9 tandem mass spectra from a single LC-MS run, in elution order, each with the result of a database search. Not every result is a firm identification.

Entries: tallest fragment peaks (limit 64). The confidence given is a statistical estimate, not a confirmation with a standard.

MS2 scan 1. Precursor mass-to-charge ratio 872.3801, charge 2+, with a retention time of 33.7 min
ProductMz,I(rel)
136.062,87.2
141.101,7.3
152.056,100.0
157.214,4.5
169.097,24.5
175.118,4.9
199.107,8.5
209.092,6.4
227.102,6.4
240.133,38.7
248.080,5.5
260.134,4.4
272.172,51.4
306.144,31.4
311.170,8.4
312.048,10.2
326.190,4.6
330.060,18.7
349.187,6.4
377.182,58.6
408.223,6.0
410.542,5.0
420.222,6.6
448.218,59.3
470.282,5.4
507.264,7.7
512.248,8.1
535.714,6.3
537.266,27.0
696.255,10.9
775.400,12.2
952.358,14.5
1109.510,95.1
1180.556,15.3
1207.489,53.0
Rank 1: EPPAAAPSAGGAAPC(cam)S(ph)PR
Match probability: 90%
Theoretical neutral mass: 1742.7447 Da; Cleavages seen: 6 of 17; Source protein: Ankyrin repeat domain-containing protein SOWAHB (SOWAHB, A6NEL2); Position in protein: 91-108
Assignments: 175.118: y1, 272.172: y2, 696.255: y5, 952.358: y9, 1207.489: y12, 227.102: b2, 537.266: b6, 1109.510: y12-H3PO4, 1180.556: y13-H3PO4, 209.092: b2-H2O, 306.144: b3-H2O, 377.182: b4-H2O, 448.218: b5-H2O, 199.107: a2, 141.101: PA-CO internal, 169.097: PA internal, 240.133: PAA internal, 311.170: PAAA internal, 408.223: PPAAA internal

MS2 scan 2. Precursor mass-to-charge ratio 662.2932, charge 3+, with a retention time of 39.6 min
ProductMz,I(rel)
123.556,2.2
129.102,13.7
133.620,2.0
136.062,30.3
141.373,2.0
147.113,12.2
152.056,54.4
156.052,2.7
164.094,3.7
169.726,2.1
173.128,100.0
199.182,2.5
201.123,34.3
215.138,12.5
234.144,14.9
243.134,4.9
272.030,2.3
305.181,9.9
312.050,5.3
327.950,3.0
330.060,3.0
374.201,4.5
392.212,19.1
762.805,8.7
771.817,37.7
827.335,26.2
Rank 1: SLLEGQEDHY(ph)NNLSASK
Match probability: 65%
Close rivals: SLLEGQEDHYNNLS(ph)ASK - 25%
The site of the modification is ambiguous.
Source protein: Keratin, type I cytoskeletal 19 (KRT19, P08727); Position in protein: 382-398
Assignments for the first candidate: 147.113: y1, 234.144: y2, 305.181: y3, 392.212: y4, 771.817: y13 2+, 201.123: b2, 129.102: y1-H2O, 374.201: y4-H2O, 762.805: y13-H2O 2+, 827.335: y14-H2O 2+, 173.128: a2, 215.138: LE-CO internal, 243.134: LE internal

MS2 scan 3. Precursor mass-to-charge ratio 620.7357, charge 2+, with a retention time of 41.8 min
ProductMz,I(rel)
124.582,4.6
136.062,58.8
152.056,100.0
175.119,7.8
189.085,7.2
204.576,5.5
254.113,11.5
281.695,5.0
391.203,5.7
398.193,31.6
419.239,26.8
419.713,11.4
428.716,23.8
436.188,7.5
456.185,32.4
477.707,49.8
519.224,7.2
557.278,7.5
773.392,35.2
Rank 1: STT(ph)PTSS(ph)PFR
Match probability: 60%
Close rivals: STT(ph)PTS(ph)SPFR - 15%; STT(ph)PT(ph)SSPFR - 10%
The site of the modification is ambiguous.
Source protein: Protein PRRC2C (PRRC2C, Q9Y520); Position in protein: 2680-2689
Assignments for the first candidate: 175.119: y1, 419.239: y3, 436.188: y7 2+, 189.085: b2, 773.392: y7-H3PO4, 477.707: y8-H3PO4 2+

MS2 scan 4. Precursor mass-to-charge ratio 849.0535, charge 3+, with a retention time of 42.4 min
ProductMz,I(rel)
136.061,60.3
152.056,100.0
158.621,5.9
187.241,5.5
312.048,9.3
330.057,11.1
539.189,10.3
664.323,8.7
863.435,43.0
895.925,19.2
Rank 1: T(ph)QSSASLAASYAAQQHPQAAASYR
Match probability: 20%
Close rivals: TQS(ph)SASLAASYAAQQHPQAAASYR - 15%; TQSS(ph)ASLAASYAAQQHPQAAASYR - 10%; TQSSAS(ph)LAASYAAQQHPQAAASYR - 10%
The site of the modification is ambiguous.
Assignments for the first candidate: 863.435: y8, 664.323: y12 2+, 895.925: y17 2+

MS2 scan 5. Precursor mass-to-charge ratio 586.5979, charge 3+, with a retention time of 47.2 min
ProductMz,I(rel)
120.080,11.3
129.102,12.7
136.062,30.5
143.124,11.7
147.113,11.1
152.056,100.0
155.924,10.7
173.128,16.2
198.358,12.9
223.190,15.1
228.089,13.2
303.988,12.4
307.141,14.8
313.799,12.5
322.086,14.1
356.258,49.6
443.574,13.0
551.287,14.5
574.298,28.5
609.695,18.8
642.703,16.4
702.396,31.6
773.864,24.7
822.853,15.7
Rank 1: LSDDFDS(ph)PVKGPLC(cam)K
Match probability: 80%
Close rivals: LS(ph)DDFDSPVKGPLC(cam)K - 10%
The site of the modification is ambiguous.
Source protein: Remodeling and spacing factor 1 (RSF1, Q96T23); Position in protein: 391-405
Assignments for the first candidate: 147.113: y1, 307.141: y2, 574.298: y5, 702.396: y6, 822.853: y14 2+, 129.102: y1-H2O, 773.864: y14-H3PO4 2+, 173.128: a2, 120.080: immonium F

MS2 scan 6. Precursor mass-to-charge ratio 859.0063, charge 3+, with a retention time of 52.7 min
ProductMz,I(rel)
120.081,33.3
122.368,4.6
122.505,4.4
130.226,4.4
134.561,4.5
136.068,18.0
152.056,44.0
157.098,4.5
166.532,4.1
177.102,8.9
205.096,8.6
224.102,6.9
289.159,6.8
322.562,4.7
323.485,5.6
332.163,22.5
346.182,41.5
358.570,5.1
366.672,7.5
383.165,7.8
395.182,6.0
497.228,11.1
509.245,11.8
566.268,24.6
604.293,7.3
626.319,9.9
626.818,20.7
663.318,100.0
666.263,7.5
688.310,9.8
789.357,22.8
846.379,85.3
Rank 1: GFGDGYNGYGGGPGGGNFGGS(ph)PGYGGGR
Match probability: 90%
Theoretical neutral mass: 2573.9986 Da; Cleavages seen: 6 of 27; Source protein: Heterogeneous nuclear ribonucleoproteins A2/B1 (HNRNPA2B1, P22626); Position in protein: 239-266
Assignments: 289.159: y3, 346.182: y4, 509.245: y5, 566.268: y6, 663.318: y7, 332.163: y7 2+, 205.096: b2, 366.672: y8-H3PO4 2+, 789.357: y9-H3PO4, 395.182: y9-H3PO4 2+, 846.379: y10-H3PO4, 497.228: y11-H3PO4 2+, 688.310: y16-H3PO4 2+, 177.102: a2, 383.165: PGGGN internal, 120.081: immonium F

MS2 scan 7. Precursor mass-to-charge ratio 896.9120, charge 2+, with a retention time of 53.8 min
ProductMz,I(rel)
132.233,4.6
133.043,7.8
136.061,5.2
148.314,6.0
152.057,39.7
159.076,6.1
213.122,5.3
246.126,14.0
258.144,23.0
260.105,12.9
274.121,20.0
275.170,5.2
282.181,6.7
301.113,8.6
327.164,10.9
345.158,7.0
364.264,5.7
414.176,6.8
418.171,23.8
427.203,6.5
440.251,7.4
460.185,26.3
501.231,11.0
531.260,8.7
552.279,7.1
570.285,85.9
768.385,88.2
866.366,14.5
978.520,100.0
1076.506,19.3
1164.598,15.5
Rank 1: SAVC(cam)IADPLPTPS(ph)QEK
Match probability: 85%
Close rivals: SAVC(cam)IADPLPT(ph)PSQEK - 5%
The site of the modification is ambiguous.
Theoretical neutral mass: 1791.8114 Da; Cleavages seen: 6 of 15; Source protein: Ribonucleases P/MRP protein subunit POP1 (POP1, Q99575); Position in protein: 355-370
Assignments for the first candidate: 866.366: y7, 1076.506: y9, 159.076: b2, 258.144: b3, 418.171: b4, 531.260: b5, 570.285: y5-H3PO4, 768.385: y7-H3PO4, 978.520: y9-H3PO4, 1164.598: y11-H3PO4, 246.126: C(cam)I-CO internal, 260.105: VC(cam) internal, 274.121: C(cam)I internal, 345.158: C(cam)IA internal, 460.185: C(cam)IAD internal, 133.043: immonium C(cam)

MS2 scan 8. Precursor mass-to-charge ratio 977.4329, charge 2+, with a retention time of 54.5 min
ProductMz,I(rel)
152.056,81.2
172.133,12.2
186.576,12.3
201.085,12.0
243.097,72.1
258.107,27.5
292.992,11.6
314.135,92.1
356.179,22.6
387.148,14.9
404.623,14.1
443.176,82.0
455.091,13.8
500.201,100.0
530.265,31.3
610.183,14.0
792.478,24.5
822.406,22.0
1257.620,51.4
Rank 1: (ac)-AEAEGVPTT(ph)PGPASGSTFR
Match probability: 80%
Close rivals: (ac)-AEAEGVPT(ph)TPGPASGSTFR - 10%
The site of the modification is ambiguous.
Source protein: Reticulophagy regulator 3 (RETREG3, Q86VR2); Position in protein: 2-20
Assignments for the first candidate: 822.406: y8, 243.097: b2, 314.135: b3, 443.176: b4, 500.201: b5, 530.265: y11-H3PO4 2+, 1257.620: y13-H3PO4, 201.085: EA internal, 258.107: AEG internal, 387.148: EAEG internal

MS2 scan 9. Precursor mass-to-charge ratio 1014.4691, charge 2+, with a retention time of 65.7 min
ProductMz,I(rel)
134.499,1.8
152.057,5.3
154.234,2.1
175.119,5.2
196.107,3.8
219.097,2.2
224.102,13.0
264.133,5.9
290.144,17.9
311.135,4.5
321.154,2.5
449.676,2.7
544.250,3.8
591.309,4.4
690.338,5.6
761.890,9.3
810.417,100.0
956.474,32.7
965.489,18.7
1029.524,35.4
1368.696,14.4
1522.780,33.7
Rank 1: S(ph)PGSPPGPELPIETALDDR
Match probability: 70%
Close rivals: SPGS(ph)PPGPELPIETALDDR - 15%
The site of the modification is ambiguous.
Source protein: Partitioning defective 3 homolog (PARD3, Q8TEW0); Position in protein: 692-710
Assignments for the first candidate: 175.119: y1, 290.144: y2, 690.338: y6, 1029.524: y9, 1368.696: y12, 1522.780: y14, 761.890: y14 2+, 810.417: y15 2+, 224.102: b3-H3PO4, 311.135: b4-H3PO4, 965.489: precursor-H3PO4 2+, 591.309: PPGPEL internal

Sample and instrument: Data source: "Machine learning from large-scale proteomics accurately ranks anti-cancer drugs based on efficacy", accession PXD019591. The sample analysed here came from Homo sapiens. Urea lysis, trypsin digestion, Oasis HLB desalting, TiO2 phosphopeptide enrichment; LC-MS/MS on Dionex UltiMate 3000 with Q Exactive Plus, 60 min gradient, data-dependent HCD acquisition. Sample conditions: material: cancer cell line. Digestion enzyme: trypsin. The experiment used Q Exactive Plus as its mass spectrometer.